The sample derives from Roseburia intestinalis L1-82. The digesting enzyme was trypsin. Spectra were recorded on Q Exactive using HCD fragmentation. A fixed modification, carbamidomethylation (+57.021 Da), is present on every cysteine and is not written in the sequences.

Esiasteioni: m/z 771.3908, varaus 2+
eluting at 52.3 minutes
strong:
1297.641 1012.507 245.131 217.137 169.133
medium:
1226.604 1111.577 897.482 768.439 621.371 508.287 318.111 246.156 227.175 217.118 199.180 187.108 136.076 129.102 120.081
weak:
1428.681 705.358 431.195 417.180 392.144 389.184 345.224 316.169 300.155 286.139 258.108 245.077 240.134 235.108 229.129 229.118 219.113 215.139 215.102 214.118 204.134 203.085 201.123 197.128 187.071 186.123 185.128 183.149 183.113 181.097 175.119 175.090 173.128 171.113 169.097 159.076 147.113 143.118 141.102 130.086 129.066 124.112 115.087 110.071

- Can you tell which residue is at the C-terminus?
  Alanine, A.

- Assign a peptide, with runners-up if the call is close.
  LMADVDEFLYVRA
Match confidence: high, 99%

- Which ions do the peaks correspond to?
  a2+ = 217.14, y11+ = 1297.64, b2+ = 245.13, y8+ = 1012.51, immonium F = 120.08, y10+ = 1226.60, y7+ = 897.48, immonium Y = 136.08, y9+ = 1111.58, y4+ = 508.29, internal MAD = 318.11, y6+ = 768.44, y5+ = 621.37, internal DV-CO = 187.11, y2+ = 246.16, b4+ = 431.20, internal DV = 215.10, internal ADV = 286.14, y3+ = 345.22, internal AD = 187.07, internal MA-CO = 175.09, internal DE = 245.08, internal MA = 203.09, b3+ = 316.17, internal AD-CO = 159.08, internal DEF = 392.14, y12+ = 1428.68, y2-NH3+ = 229.13, internal MADV = 417.18

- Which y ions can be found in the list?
  y2, y3, y4, y5, y6, y7, y8, y9, y10, y11 and y12.